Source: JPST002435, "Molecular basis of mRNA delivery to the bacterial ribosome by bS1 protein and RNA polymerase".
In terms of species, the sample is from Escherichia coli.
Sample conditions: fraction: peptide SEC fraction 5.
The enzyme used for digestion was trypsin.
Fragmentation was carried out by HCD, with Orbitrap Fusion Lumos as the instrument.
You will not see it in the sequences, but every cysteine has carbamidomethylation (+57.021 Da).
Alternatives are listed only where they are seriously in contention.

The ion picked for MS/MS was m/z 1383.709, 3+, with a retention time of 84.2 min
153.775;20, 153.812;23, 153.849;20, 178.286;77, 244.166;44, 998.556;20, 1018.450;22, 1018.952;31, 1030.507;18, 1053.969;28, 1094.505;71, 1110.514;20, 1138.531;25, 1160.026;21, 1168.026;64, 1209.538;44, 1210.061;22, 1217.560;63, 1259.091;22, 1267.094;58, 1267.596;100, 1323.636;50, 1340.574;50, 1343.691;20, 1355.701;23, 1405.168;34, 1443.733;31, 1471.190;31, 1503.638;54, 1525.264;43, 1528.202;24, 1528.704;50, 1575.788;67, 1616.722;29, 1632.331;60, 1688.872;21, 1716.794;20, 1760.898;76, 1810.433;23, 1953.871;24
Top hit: unassigned
Measured neutral mass: 4148.105 Da